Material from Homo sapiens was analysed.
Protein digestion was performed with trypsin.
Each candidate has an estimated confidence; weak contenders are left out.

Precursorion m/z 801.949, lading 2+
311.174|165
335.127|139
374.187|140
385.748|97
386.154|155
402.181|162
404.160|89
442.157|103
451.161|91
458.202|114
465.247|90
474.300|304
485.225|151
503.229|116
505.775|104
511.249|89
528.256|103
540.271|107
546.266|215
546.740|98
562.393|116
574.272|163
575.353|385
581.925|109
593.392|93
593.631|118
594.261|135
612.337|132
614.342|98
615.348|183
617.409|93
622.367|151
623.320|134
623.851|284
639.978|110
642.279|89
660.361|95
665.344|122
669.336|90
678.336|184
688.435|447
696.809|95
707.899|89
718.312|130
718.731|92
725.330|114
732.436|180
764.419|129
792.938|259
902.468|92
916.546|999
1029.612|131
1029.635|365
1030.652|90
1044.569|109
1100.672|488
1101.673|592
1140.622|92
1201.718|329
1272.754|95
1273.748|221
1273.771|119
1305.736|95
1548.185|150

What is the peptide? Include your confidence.
1) GLC[+57.0215]ATAIDILTTVVR (prob. 99%)

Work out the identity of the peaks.
374.187 a4
402.181 b4
404.160 internal-C[+57.0215]ATA
474.300 y4
485.225 b5-H2O
503.229 b5
574.272 b6
575.353 y5
669.336 b7-H2O
688.435 y6
707.899 y13-H2O++
792.938 prec-H2O++
916.546 y8
1029.635 y9
1100.672 y10
1101.673 y10 isotope
1201.718 y11
1272.754 y12

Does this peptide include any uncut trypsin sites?
No missed cleavages.

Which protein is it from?
Importin-9 (IPO9, Q96P70), residues 665 to 679.

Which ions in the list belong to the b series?
b4, b5 and b6.

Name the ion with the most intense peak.
At m/z 916.546: y8, corresponding to the last 8 residues (DILTTVVR), charge 1+.